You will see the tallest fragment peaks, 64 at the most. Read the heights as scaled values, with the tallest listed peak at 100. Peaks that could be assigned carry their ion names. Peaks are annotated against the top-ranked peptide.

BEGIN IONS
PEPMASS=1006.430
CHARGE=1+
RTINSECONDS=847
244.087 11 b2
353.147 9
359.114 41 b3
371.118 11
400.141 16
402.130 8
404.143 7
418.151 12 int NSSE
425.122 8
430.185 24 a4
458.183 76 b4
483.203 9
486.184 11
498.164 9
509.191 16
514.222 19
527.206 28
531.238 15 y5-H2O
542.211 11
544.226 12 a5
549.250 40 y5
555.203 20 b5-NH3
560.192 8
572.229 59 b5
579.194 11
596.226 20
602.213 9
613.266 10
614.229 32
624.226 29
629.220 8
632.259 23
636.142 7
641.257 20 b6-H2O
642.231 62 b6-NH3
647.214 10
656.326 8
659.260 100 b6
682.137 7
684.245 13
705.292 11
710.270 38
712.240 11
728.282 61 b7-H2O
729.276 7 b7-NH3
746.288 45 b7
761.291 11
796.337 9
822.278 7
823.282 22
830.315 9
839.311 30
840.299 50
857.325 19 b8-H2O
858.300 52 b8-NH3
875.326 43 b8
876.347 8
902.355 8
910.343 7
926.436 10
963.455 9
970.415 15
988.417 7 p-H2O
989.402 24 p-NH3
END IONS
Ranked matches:
- NEDVNSSEL: 99%
PTMs: none
Intensity explained: 55%
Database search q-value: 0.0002
Protein match: Tetratricopeptide repeat protein 1 (TTC1, Q99614)

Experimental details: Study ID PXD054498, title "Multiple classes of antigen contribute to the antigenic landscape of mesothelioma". Sample species: Homo sapiens. Sample details: material: pleural effusion cells; clinical group: epithelioid malignant pleural mesothelioma; extract: HLA class I peptides (W6/32 immunoprecipitation). Digestion protocol: none (no protease). Recorded on Bruker Daltonics timsTOF series.